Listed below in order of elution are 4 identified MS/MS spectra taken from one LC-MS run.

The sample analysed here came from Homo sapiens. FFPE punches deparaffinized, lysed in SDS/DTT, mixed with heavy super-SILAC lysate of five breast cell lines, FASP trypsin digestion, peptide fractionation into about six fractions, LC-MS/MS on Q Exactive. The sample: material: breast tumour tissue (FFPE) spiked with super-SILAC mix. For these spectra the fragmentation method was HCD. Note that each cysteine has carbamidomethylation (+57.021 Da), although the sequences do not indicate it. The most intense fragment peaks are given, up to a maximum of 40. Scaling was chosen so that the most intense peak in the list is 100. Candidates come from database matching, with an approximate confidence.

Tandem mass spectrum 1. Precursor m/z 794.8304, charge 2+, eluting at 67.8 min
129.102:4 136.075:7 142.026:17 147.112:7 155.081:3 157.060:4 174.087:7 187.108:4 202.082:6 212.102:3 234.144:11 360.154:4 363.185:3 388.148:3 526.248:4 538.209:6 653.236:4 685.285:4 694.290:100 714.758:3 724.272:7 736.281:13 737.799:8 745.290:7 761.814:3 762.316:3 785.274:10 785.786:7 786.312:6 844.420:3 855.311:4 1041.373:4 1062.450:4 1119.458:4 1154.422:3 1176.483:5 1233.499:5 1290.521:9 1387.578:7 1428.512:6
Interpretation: NSPGGGGGSDYNYESK (confidence 99%)
Calculated monoisotopic mass: 1587.6437 Da; Precursor error: +1.6 ppm
Annotation: 129.10 y1-18; 136.08 Y immonium; 147.11 y1; 155.08 int PG; 174.09 a2; 202.08 b2; 212.10 int PGG; 234.14 y2; 363.19 y3; 526.25 y4; 685.29 y14-18(2+); 694.29 y14(2+); 737.80 y15(2+); 786.31 b10; 1062.45 y9; 1119.46 y10; 1176.48 y11; 1233.50 y12; 1290.52 y13; 1387.58 y14

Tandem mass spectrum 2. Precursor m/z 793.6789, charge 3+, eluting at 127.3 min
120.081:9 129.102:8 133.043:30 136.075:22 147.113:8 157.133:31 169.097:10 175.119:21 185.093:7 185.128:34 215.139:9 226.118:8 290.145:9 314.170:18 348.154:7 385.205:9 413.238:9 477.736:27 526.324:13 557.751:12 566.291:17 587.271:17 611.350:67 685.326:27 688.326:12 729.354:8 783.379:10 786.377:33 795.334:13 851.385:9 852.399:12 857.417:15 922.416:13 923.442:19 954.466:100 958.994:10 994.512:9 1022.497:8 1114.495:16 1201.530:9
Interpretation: ALEASDVGSSCTSCPAGYYIDR (confidence 99%)
Calculated monoisotopic mass: 2378.0155 Da; Precursor error: -0.3 ppm
Annotation: 133.04 C(cam) immonium; 136.08 Y immonium; 157.13 a2; 169.10 int PA; 175.12 y1; 185.13 b2; 226.12 int PAG; 290.15 y2; 314.17 b3; 385.21 b4; 477.74 y8(2+); 557.75 y9(2+); 566.29 y4; 587.27 b6; 729.35 y5; 786.38 y6; 857.42 y7; 954.47 y8; 1114.50 y9; 1201.53 y10

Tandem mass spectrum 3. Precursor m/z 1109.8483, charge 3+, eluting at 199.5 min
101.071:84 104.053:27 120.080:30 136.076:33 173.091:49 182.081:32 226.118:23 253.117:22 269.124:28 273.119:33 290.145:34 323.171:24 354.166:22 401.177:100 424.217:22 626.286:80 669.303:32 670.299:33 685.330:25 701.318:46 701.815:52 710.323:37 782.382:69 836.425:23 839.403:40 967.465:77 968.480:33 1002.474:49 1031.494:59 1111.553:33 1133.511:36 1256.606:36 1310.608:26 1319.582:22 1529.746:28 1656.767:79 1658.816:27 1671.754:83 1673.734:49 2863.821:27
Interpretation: SGQQPQPLMSQQFAQPPGATNMIGYMGQTAY (confidence 90%)
Calculated monoisotopic mass: 3326.5159 Da; Precursor error: +2.2 ppm
Annotation: 101.07 Q immonium; 104.05 M immonium; 120.08 F immonium; 136.08 Y immonium; 173.09 int AT; 182.08 y1; 226.12 int QP; 253.12 y2; 273.12 b3; 323.17 int PQP; 354.17 y3; 401.18 b4; 424.22 int PPGAT; 626.29 b6; 685.33 int PLMSQQ; 836.43 b8; 967.47 b9; 1310.61 b12; 1656.77 b15; 1671.75 y16

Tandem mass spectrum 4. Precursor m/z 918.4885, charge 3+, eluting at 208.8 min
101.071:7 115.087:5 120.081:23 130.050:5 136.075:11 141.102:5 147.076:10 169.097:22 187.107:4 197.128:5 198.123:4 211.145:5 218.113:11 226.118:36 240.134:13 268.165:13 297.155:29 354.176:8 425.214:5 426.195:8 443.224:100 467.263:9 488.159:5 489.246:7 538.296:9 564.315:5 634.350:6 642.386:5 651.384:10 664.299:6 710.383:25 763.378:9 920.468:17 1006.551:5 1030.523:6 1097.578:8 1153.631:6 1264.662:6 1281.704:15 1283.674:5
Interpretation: ALPANAILNQFQPAAGGYFVPAVPQAQ (confidence 90%)
Calculated monoisotopic mass: 2752.4337 Da; Precursor error: +3.6 ppm
Annotation: 101.07 Q immonium; 120.08 F immonium; 130.05 y1-17; 136.08 Y immonium; 141.10 int PA-28; 147.08 y1; 169.10 int PA; 197.13 int VP; 198.12 int QP-28; 211.15 int LP; 218.11 y2; 226.12 int QP; 240.13 int PAA; 268.17 int VPA; 297.16 int QPA; 354.18 int PANA; 425.21 y4-18; 426.20 y4-17; 443.22 y4; 467.26 b5; 538.30 b6; 564.32 int PAVPQA; 634.35 b7-17; 651.38 b7; 710.38 y7; 1006.55 b10; 1153.63 b11; 1264.66 b12-17; 1281.70 b12